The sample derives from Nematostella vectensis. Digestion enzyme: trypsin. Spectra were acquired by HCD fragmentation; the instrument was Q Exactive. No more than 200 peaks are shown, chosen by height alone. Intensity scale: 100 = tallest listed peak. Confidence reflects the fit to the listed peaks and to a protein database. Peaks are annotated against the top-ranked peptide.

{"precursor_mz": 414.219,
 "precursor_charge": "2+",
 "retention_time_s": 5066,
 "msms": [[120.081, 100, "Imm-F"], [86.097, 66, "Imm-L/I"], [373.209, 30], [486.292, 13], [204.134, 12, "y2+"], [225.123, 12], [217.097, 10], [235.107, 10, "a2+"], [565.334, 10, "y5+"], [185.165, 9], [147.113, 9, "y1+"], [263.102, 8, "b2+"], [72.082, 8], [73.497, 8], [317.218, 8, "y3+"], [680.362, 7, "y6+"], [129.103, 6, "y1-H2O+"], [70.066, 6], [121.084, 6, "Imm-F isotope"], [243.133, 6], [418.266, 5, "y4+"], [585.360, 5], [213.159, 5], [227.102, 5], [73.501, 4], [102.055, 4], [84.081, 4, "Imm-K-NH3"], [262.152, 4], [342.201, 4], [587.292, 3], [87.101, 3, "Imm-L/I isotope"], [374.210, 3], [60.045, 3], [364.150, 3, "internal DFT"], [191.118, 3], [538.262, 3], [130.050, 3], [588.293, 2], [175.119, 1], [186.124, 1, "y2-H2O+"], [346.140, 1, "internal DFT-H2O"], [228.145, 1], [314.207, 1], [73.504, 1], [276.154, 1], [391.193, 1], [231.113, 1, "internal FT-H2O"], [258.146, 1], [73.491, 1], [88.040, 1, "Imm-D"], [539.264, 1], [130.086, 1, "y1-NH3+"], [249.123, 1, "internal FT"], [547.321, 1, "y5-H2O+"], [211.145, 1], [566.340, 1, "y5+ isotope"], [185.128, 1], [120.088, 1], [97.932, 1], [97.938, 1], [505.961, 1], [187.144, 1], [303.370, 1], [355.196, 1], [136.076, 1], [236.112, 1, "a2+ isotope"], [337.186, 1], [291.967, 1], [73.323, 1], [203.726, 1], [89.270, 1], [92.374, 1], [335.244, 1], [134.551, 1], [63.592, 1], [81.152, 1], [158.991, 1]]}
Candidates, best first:
#1 FDFTLGK 0.99
Share of listed intensity explained: 60%
Cleavages seen: 6 of 6
Protein: peptidylprolyl isomerase (NEMVEDRAFT_v1g236459, A7RLX5)
Position in protein: 72-78
Precursor neutral mass: 826.423 Da
Peptide ends: one end was not made by the enzyme
Order not shown by the fragments: none